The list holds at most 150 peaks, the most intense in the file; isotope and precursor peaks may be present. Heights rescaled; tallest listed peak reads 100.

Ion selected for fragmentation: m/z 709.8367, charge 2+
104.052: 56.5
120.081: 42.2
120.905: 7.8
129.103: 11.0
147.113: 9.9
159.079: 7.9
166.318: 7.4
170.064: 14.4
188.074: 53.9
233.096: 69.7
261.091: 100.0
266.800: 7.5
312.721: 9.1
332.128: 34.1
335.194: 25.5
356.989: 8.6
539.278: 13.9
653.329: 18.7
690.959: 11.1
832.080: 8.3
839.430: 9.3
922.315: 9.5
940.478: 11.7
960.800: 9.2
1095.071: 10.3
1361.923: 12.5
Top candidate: MEAFTSVNGFSTK [very strong]
Elemental formula: C62H95N15O21S
Explained intensity: 69%
Cleavages seen: 8 of 12
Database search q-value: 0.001
From protein: Sodium/glutamate symporter (HMPREF9195_01427, A0AA87NRC1)
Position in protein: 361-373
Measured neutral mass: 1417.659 Da
Residues the ladder does not order: M1-E2, S6-V7, G9-F10, S11-T12
Labelled peaks:
mz,ion
104.052,imm(M)
120.081,imm(F)
129.103,y(1)-H2O
147.113,y(1)
233.096,a(2)
261.091,b(2)
332.128,b(3)
335.194,y(3)
539.278,y(5)
653.329,y(6)
839.430,y(8)
940.478,y(9)

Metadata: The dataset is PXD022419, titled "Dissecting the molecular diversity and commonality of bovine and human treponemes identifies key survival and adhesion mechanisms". Conditions of this sample: material: cell pellet. The protein sample was treated with trypsin for digestion. The instrument used was Q Exactive.